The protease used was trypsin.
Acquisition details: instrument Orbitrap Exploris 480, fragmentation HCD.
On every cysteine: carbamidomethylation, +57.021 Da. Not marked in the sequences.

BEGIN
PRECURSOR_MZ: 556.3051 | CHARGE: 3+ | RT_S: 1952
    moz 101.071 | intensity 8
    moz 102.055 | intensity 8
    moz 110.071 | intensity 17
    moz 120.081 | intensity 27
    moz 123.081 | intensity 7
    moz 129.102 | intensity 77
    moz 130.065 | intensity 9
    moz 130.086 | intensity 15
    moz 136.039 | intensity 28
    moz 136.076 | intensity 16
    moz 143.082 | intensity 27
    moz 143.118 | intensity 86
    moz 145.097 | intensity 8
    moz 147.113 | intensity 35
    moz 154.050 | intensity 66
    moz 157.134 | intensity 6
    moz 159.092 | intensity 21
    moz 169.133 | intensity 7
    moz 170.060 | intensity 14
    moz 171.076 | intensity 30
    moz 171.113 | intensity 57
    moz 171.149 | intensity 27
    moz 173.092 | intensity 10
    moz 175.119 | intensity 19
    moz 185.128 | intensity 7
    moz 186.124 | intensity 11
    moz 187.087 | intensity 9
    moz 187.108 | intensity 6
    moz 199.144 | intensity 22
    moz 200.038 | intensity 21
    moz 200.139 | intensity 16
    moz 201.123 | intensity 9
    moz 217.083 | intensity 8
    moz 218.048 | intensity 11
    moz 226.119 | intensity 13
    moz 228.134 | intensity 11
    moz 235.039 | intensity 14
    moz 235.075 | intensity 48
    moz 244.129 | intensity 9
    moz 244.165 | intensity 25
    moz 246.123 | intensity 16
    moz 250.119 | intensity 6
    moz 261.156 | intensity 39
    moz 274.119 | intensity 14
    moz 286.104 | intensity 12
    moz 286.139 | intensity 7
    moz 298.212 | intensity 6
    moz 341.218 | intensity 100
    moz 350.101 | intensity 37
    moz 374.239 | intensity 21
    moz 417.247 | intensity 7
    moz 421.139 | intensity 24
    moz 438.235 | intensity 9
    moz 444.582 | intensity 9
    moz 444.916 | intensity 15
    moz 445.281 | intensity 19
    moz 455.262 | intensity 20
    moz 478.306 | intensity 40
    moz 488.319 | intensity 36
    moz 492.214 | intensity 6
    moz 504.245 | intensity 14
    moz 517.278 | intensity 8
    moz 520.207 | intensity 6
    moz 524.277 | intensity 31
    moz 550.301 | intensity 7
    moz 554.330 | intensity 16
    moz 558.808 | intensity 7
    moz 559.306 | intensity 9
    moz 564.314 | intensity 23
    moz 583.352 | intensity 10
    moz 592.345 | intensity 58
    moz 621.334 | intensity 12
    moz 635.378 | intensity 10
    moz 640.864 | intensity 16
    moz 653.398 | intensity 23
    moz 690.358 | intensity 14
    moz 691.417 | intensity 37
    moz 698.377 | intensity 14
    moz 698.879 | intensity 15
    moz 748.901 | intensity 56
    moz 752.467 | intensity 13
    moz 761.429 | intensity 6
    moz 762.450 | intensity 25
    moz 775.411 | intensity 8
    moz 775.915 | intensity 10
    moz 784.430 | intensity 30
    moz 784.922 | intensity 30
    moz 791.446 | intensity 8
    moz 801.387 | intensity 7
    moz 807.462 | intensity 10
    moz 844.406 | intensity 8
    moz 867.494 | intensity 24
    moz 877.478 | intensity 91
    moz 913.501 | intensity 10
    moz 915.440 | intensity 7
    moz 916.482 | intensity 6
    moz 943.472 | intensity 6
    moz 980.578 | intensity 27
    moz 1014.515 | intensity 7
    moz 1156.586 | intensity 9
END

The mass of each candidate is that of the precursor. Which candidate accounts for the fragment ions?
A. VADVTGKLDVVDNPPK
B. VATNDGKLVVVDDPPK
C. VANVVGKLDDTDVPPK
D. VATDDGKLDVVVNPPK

D; VATDDGKLDVVVNPPK. Ion matches (b and y): 9 for A, 8 for B, 6 for C and 17 for D.

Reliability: almost certain
Explained peaks: 129.102: y1-H2O, 130.086: y1-NH3, 143.118: a2, 147.113: y1, 171.113: b2, 228.134: y4++, 244.165: y2, 298.212: int(VVV), 341.218: y3, 438.235: y4-NH3, 455.262: y4, 550.301: precursor-H2O+++, 554.330: y5, 583.352: y11++, 640.864: y12++, 653.398: y6, 698.377: y13++, 698.879: y13++ isotope, 748.901: y14++, 752.467: y7, 775.411: y15-H2O++, 775.915: y15-H2O++ isotope, 867.494: y8, 915.440: b9, 980.578: y9, 1014.515: b10
Looks chimeric with: SM(+15.99)DAVFALNK (2+, m/z 556.28): 235.075: b2, 261.156: y2, 350.101: b3, 374.239: y3, 421.139: b4, 520.207: b5, 592.345: y5, 691.417: y6, 762.450: y7, 877.478: y8